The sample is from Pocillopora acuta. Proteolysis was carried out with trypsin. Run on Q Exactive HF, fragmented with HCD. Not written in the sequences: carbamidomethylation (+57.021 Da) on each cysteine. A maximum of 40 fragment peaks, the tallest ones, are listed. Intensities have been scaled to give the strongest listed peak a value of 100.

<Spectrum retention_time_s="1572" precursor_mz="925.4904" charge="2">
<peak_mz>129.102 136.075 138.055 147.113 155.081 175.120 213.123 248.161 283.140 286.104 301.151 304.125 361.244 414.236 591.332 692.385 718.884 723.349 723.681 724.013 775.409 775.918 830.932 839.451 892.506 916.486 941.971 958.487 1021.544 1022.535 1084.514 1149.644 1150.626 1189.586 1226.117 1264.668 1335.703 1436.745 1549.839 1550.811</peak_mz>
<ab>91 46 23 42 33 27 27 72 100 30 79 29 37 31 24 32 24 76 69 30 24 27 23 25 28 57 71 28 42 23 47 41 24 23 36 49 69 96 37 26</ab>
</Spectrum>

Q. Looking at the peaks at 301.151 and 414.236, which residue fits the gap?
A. Here the gap is 113.085, a match for leucine or isoleucine (L/I) with its residue mass of 113.084.

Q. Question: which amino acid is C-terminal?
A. Residue: lysine (K).

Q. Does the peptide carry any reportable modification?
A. Modifications to report: none.

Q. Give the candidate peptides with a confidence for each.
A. ATQLTADKESLTTELTK
Reliability: confident
Could also be: none in contention

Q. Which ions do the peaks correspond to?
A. b3-H2O 283.140 | y13 1436.745 | y1-H2O 129.102 | b3 301.151 | y2 248.161 | y12 1335.703 | prec-H2O 2+ 916.486 | y11 1264.668 | y9 1021.544 | y1 147.113 | y10 1149.644 | y14 1549.839 | y3 361.244 | b2-H2O 155.081 | y6 692.385 | b4 414.236 | y8 892.506 | b9 958.487 | y15 2+ 839.451 | y13 2+ 718.884 | y14 2+ 775.409 | y5 591.332 | y15-NH3 2+ 830.932

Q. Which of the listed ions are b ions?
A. b3, b4 and b9.

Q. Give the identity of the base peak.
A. Assignment for m/z 283.140: b3-H2O, i.e. the first 3 residues (ATQ), charge 1+ after loss of water.

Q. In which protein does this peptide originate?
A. Annexin (pdam_00017851, A0A3M6TRE8, Pocillopora damicornis), residues 389 to 405 (shared; other genes: 1).